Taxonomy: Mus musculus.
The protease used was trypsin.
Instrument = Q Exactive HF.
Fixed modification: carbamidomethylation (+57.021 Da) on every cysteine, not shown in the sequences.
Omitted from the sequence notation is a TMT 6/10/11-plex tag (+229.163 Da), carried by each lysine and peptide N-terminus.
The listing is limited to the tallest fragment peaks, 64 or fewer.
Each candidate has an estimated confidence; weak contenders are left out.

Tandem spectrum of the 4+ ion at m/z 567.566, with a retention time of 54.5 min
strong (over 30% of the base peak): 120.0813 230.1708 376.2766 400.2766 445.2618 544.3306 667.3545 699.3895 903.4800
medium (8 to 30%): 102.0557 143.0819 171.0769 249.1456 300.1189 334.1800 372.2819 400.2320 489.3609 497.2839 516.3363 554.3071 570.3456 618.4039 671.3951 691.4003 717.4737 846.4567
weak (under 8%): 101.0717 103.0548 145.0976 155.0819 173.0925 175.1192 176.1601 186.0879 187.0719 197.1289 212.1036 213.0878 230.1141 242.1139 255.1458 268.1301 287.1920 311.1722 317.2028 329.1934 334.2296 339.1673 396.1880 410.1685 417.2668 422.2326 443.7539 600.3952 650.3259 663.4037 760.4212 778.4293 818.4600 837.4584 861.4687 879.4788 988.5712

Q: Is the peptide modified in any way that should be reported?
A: No, nothing to report.

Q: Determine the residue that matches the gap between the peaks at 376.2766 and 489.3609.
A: A gap of 113.0843 fits leucine or isoleucine (L/I), residue mass 113.0841.

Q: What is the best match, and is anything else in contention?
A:
1. SQVFSTAADGQTQVEIK (almost certain)

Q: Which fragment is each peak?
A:
| m/z | ion |
|---|---|
| 101.0717 | immonium Q |
| 102.0557 | immonium E |
| 120.0813 | immonium F |
| 143.0819 | internal-AA |
| 145.0976 | internal-TA-CO |
| 155.0819 | internal-TA-H2O |
| 173.0925 | internal-TA |
| 186.0879 | internal-GQ |
| 187.0719 | internal-AD |
| 212.1036 | internal-QT-H2O |
| 230.1141 | internal-QT |
| 230.1708 | cleaved tag |
| 317.2028 | b1 |
| 376.2766 | y1 |
| 417.2668 | a2 |
| 445.2618 | b2 |
| 489.3609 | y2 |
| 516.3363 | a3 |
| 544.3306 | b3 |
| 600.3952 | y3-H2O |
| 618.4039 | y3 |
| 663.4037 | a4 |
| 691.4003 | b4 |
| 717.4737 | y4 |
| 760.4212 | b5-H2O |
| 778.4293 | b5 |
| 861.4687 | b6-H2O |
| 879.4788 | b6 |
| 903.4800 | y15-NH3²⁺ |

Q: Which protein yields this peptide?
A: Stress-70 protein, mitochondrial (Hspa9, P38647), residues 469 to 485.

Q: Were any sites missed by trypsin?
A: No, none.

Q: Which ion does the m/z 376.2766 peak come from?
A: Assignment for m/z 376.2766: y1, i.e. the last residue (K), charge 1+.

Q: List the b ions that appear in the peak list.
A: b1, b2, b3, b4, b5 and b6.